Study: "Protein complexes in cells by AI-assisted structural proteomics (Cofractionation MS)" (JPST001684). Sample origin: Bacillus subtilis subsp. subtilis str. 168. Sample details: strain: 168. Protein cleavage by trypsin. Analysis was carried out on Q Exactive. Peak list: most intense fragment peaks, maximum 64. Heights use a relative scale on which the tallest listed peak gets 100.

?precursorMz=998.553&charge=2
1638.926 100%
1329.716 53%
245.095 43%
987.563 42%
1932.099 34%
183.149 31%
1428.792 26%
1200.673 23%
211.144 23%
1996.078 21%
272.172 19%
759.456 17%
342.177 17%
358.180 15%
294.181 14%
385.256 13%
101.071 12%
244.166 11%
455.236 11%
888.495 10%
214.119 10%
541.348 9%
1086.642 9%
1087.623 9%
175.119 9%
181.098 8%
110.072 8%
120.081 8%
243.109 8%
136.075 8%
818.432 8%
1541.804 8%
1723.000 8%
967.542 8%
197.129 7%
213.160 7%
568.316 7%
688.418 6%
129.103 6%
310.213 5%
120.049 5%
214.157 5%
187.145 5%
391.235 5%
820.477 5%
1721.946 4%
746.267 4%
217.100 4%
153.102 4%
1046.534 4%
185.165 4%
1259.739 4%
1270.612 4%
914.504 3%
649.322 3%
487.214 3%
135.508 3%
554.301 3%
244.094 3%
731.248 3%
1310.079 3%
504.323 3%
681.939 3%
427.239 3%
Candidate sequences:
1) LPM[+15.9949]PIVENVVEAFGVLPR [0.99]
Molecular formula: C92H150N22O25S
Calculated mass: 1995.0863 Da
Share of listed intensity explained: 68%
From protein: DNA integrity scanning protein DisA (disA, P37573)
Protein positions: 303-320
Species: Bacillus subtilis
Neutral mass: 1995.091 Da
Peak labels: 1638.926 = y15 | 1329.716 = y12 | 245.095 = internal PM[+15.9949] | 987.563 = y9 | 183.149 = a2 | 1428.792 = y13 | 1200.673 = y11 | 211.144 = b2 | 272.172 = y2 | 759.456 = y7 | 358.180 = b3 | 294.181 = b3-64 | 385.256 = y3 | 455.236 = b4 | 888.495 = y8 | 214.119 = internal NV | 541.348 = y5 | 1086.642 = y10 | 175.119 = y1 | 120.081 = imm. F | 213.160 = internal IV | 568.316 = b5 | 688.418 = y6 | 310.213 = internal PIV | 391.235 = b4-64 | 217.100 = internal PM[+15.9949]-28 | 185.165 = internal IV-28 | 554.301 = internal PM[+15.9949]PIV | 244.094 = internal EN | 427.239 = a4